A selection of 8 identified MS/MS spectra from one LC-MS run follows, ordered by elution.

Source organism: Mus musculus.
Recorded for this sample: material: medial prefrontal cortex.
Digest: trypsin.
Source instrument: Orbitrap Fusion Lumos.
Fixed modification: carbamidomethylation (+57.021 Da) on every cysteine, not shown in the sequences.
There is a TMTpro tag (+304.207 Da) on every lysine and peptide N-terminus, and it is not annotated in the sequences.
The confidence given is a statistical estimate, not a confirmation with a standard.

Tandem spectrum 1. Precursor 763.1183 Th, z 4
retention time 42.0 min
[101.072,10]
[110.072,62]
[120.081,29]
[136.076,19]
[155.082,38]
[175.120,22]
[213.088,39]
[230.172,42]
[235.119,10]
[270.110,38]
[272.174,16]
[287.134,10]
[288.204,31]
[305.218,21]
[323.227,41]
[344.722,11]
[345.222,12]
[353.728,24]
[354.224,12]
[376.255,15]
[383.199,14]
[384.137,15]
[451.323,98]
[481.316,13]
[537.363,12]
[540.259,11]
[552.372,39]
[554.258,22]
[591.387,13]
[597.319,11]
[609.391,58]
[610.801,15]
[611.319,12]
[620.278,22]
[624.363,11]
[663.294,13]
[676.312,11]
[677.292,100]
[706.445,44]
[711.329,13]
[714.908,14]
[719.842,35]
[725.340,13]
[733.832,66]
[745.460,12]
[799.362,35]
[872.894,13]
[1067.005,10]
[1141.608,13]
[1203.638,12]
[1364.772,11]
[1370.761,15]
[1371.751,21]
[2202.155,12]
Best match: DMHGDSEYNIMFGPDICGPGTK [strong]
Formula: C119[13C]14H203N29[15N]4O42S3
Bond coverage: 9 of 21
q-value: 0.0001
Explained peaks: 110.07 immonium H, 120.08 immonium F, 136.08 immonium Y, 155.08 internal GP, 213.09 internal PD, 270.11 internal GPD, 305.22 whole tag, 344.72 y4-18^2, 353.73 y4^2, 451.32 y1, 552.37 y2, 591.39 y3-18, 609.39 y3, 620.28 b8^2, 677.29 b9^2, 706.45 y4, 733.83 b10^2, 745.46 y5-18, 799.36 b11^2, 872.89 b12^2

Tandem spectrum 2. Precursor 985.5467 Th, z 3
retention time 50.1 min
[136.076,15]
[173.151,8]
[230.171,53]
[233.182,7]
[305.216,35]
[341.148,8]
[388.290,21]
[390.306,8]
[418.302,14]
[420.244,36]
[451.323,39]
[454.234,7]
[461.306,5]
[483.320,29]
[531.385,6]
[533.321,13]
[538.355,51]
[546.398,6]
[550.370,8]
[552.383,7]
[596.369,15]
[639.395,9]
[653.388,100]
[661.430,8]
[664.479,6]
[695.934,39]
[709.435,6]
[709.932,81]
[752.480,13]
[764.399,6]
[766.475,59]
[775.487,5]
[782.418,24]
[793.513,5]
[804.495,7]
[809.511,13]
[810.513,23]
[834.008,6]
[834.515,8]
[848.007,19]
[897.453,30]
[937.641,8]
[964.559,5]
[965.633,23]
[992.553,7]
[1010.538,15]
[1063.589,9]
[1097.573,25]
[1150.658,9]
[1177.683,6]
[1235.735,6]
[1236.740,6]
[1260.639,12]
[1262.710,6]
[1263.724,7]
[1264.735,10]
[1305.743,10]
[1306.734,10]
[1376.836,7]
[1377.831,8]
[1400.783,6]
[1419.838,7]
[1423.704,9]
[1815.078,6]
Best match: DLKPENLLYYSLDEDSK [very strong]
Formula: C115[13C]21H215N23[15N]6O42
Bond coverage: 12 of 16
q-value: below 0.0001
Explained peaks: 136.08 immonium Y, 305.22 whole tag, 341.15 internal PEN, 420.24 b1, 451.32 y1, 454.23 internal PENL, 483.32 b3^2, 538.36 y2, 546.40 internal LK, 596.37 b5^2, 653.39 y3, 709.93 b7^2, 766.48 b8^2, 848.01 b9^2, 897.45 y5, 937.64 a3, 965.63 b3, 1010.54 y6, 1097.57 y7, 1260.64 y8, 1423.70 y9

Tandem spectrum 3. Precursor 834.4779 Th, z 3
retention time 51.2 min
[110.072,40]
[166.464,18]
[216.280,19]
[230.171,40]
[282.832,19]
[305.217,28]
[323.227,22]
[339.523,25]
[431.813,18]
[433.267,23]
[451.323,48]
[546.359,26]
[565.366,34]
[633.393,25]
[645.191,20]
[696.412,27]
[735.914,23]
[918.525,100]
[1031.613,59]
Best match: QISVADLPGLIEGAHMNK [strong]
Formula: C98[13C]14H187N25[15N]4O32S
Bond coverage: 7 of 17
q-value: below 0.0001
Explained peaks: 110.07 immonium H, 305.22 whole tag, 451.32 y1, 546.36 b2, 565.37 y2, 633.39 b3, 696.41 y3, 735.91 y11^2, 918.53 b6, 1031.61 b7

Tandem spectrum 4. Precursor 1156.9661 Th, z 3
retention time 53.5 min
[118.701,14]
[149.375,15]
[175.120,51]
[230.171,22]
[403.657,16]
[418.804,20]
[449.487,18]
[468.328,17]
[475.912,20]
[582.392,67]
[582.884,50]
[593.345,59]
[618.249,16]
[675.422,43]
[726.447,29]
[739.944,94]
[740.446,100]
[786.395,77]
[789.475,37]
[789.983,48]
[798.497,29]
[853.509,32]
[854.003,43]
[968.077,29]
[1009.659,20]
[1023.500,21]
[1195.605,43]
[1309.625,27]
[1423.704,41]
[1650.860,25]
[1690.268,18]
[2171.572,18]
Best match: KVVLDGEEVQIDILDTAGQEDYAAIR [strong]
Formula: C140[13C]14H252N34[15N]4O51
Bond coverage: 10 of 25
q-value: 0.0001
Explained peaks: 175.12 y1, 418.80 b2^2, 468.33 b3^2, 582.39 b5^2, 593.35 y5, 675.42 b7^2, 739.94 b8^2, 740.45 b8^2 isotope, 789.48 b9^2, 789.98 b9^2 isotope, 853.51 b10^2, 854.00 b10^2 isotope, 1309.63 y12

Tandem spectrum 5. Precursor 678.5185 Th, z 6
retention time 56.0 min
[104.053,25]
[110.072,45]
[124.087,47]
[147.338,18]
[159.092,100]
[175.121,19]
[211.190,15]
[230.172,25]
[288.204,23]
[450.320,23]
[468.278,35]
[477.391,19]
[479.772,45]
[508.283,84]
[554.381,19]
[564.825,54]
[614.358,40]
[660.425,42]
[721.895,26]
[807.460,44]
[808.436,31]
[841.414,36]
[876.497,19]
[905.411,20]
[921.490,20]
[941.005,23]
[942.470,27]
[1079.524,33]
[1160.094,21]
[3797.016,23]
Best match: YPIEHGIITNWDDMEKIWHHTFYNELR [strong]
Formula: C176[13C]14H275N43[15N]4O50S
Bond coverage: 9 of 26
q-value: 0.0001
Explained peaks: 104.05 immonium M, 110.07 immonium H, 159.09 immonium W, 175.12 y1, 288.20 y2, 468.28 b1, 614.36 b8^2, 721.90 b10^2, 807.46 b4, 841.41 y6, 942.47 y7, 1079.52 y8

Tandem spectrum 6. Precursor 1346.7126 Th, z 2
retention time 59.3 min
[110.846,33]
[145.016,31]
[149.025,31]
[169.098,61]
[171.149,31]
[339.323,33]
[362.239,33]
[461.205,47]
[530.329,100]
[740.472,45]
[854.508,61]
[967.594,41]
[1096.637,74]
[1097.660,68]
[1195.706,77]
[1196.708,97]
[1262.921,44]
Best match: GPAPLNLEVPAYEFTSDDVVVVG [strong]
Formula: C117[13C]7H191N25[15N]2O39
Bond coverage: 7 of 22
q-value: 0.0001
Explained peaks: 169.10 internal PA, 362.24 b1, 461.21 internal PAYE, 530.33 b3, 740.47 b5, 854.51 b6, 967.59 b7, 1096.64 b8, 1195.71 b9, 1196.71 b9 isotope

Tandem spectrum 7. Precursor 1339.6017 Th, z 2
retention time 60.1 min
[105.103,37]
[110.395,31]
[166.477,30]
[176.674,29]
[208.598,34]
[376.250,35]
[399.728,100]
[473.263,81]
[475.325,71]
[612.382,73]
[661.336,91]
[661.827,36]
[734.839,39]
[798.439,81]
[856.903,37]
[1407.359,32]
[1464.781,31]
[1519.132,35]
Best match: AVHADFFNDFEDLFDDDDVQ [strong]
Formula: C114[13C]7H165N25[15N]2O42
Bond coverage: 5 of 19
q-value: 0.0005
Explained peaks: 376.25 b1, 475.33 b2, 612.38 b3, 798.44 b5, 856.90 b12^2

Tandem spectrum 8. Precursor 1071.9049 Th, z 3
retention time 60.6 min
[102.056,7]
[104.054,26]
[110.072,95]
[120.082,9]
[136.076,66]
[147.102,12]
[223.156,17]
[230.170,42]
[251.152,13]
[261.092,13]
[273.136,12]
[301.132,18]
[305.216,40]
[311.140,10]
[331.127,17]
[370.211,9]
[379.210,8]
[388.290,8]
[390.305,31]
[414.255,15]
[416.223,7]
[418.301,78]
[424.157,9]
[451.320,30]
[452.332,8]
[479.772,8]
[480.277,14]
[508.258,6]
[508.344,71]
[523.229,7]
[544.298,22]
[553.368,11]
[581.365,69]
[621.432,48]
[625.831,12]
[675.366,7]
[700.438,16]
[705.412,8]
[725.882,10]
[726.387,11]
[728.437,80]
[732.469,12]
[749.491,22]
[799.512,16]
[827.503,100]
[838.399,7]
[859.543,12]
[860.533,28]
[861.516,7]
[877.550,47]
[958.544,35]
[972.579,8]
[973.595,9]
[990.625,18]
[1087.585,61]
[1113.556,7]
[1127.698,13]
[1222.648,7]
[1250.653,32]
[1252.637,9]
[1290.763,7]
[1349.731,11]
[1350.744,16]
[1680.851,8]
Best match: LYFVMEYVTGGDLMYHIQQLGK [very strong]
Formula: C137[13C]14H231N29[15N]4O39S2
Bond coverage: 16 of 21
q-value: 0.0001
Explained peaks: 102.06 immonium E, 104.05 immonium M, 110.07 immonium H, 120.08 immonium F, 136.08 immonium Y, 223.16 internal HI-28, 251.15 internal HI, 261.09 internal ME, 273.14 internal YH-28, 301.13 internal YH, 305.22 whole tag, 311.14 internal YF, 331.13 internal TGGD, 370.21 internal IQQ, 379.21 internal HIQ, 390.31 a1, 418.30 b1, 424.16 internal MEY, 451.32 y1, 508.34 y2, 523.23 internal VMEY, 553.37 a2, 581.37 b2, 621.43 y3, 700.44 a3, 728.44 b3, 732.47 y4-17, 749.49 y4, 799.51 a4, 827.50 b4, 860.53 y5-17, 877.55 y5, 958.54 b5, 973.60 y6-17, 990.63 y6, 1087.59 b6, 1127.70 y7, 1250.65 b7, 1290.76 y8, 1349.73 b8, 1350.74 b8 isotope